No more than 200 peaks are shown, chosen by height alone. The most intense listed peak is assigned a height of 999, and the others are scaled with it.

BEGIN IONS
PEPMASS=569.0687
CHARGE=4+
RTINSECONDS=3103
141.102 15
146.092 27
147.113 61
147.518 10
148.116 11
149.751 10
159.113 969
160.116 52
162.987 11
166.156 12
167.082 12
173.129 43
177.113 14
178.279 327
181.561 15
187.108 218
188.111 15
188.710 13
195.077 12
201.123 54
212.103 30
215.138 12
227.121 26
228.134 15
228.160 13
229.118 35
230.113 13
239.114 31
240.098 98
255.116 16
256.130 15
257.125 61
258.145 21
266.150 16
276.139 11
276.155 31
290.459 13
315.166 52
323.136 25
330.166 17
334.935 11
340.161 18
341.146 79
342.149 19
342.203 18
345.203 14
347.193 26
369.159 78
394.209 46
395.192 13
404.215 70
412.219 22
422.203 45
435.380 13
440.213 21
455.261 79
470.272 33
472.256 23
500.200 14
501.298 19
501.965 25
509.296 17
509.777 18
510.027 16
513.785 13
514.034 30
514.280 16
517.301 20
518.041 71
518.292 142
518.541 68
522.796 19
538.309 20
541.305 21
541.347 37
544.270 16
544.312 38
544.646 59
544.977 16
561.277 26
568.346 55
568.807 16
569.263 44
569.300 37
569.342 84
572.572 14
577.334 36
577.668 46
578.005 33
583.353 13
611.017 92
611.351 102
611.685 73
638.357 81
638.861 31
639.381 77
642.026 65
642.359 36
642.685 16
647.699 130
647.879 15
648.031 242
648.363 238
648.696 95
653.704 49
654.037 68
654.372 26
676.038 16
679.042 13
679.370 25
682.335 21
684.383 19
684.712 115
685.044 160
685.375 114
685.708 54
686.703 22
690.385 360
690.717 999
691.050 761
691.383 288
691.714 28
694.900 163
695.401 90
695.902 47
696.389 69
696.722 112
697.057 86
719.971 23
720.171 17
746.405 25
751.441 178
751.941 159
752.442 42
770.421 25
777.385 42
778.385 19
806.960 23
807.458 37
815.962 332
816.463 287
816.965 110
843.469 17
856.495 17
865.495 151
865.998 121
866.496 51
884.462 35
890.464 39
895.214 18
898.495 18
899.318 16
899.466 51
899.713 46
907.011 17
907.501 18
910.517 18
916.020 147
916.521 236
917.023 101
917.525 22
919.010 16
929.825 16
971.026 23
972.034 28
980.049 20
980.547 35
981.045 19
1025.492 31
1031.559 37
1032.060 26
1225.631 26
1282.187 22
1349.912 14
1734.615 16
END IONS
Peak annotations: 147.113 y1, 148.116 y1 iso1, 159.113 a2, 160.116 a2 iso1, 187.108 b2, 188.111 b2 iso1, 258.145 y2-H2O, 276.155 y2, 315.166 b3, 330.166 y3-NH3, 342.203 VEL internal, 347.193 y3, 404.215 y4, 501.298 y13 3+, 517.301 y5, 544.270 b5, 544.312 y14 3+, 544.646 y14 3+ iso1, 544.977 y14 3+ iso2, 577.334 y15 3+, 577.668 y15 3+ iso1, 578.005 y15 3+ iso2, 611.017 y16 3+, 611.351 y16 3+ iso1, 611.685 y16 3+ iso2, 638.357 y11 2+, 638.861 y11 2+ iso1, 653.704 y17 3+, 654.037 y17 3+ iso1, 654.372 y17 3+ iso2, 694.900 y12 2+, 695.401 y12 2+ iso1, 695.902 y12 2+ iso2, 696.389 y18 3+, 696.722 y18 3+ iso1, 697.057 y18 3+ iso2, 751.441 y13 2+, 751.941 y13 2+ iso1, 752.442 y13 2+ iso2, 777.385 y7, 778.385 y7 iso1, 806.960 y14-H2O 2+, 807.458 y14-NH3 2+, 815.962 y14 2+, 816.463 y14 2+ iso1, 816.965 y14 2+ iso2, 856.495 y15-H2O 2+, 865.495 y15 2+, 865.998 y15 2+ iso1, 866.496 y15 2+ iso2, 890.464 y8, 907.011 y16-H2O 2+, 907.501 y16-NH3 2+, 916.020 y16 2+, 916.521 y16 2+ iso1, 917.023 y16 2+ iso2, 917.525 y16 2+ iso3, 980.049 y17 2+, 980.547 b9-H2O
Peptide: SVQQTVELLTRKLEMLGAEK
Certainty: firm
Other possibilities: none
Bond coverage: 15 of 19; Protein: Mediator of RNA polymerase II transcription subunit 20 (MED20, Q9H944); Residues: 16-35; Taxon: Homo sapiens; Neutral mass: 2272.246 Da; Stretches of unproven order: S1-V2, T10-K12, E14-M15

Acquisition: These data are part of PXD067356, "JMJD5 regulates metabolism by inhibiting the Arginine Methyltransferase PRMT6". Organisms in this study: Homo sapiens and Mus musculus. Sample conditions: genotype: JMJD5 wild type. Proteins were cut into peptides with trypsin. The instrument in this experiment was Orbitrap Fusion Lumos; ions were fragmented by HCD.